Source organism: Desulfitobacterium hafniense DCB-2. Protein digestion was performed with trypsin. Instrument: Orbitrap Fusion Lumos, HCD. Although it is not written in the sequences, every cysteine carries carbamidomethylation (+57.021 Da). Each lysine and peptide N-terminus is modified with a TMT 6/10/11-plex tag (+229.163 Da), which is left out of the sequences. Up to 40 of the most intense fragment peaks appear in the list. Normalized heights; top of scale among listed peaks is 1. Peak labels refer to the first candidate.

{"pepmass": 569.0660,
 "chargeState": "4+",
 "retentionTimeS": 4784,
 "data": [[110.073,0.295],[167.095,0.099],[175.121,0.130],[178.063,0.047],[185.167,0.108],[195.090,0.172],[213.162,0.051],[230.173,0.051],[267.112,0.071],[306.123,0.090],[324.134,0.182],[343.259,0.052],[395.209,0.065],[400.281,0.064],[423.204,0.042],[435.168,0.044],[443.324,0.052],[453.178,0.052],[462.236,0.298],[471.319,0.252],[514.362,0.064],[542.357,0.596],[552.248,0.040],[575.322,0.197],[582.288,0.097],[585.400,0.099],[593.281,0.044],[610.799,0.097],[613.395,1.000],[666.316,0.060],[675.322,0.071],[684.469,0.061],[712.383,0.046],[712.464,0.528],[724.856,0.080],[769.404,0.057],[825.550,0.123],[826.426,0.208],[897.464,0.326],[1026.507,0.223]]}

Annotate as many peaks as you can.
- H immonium, 110.073
- internal GH-CO, 167.095
- y1, 175.121
- internal VI-CO, 185.167
- internal GH, 195.090
- internal VI, 213.162
- intact tag, 230.173
- internal HE, 267.112
- internal EGH-H2O, 306.123
- internal EGH, 324.134
- b1, 343.259
- b2, 400.281
- internal VEGH, 423.204
- a3, 443.324
- internal EGHE, 453.178
- y4, 462.236
- b3, 471.319
- a4, 514.362
- b4, 542.357
- y5, 575.322
- y11++, 582.288
- a5, 585.400
- y12++, 610.799
- b5, 613.395
- y13-H2O++, 666.316
- y13++, 675.322
- a6, 684.469
- y6, 712.383
- b6, 712.464
- y14++, 724.856
- y7, 769.404
- b7, 825.550
- y8, 826.426
- y9, 897.464
- y10, 1026.507

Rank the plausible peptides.
#1 LGAAAVIVEGHEAGGHLGTER [99%]

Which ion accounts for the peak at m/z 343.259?
At m/z 343.259 the ion is b1, which denotes the first residue (L), charge 1+.

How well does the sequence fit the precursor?
Error +9.8 ppm vs. calculated m/z 569.0604.

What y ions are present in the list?
y1, y4, y5, y6, y7, y8, y9, y10, y11, y12, y13 and y14.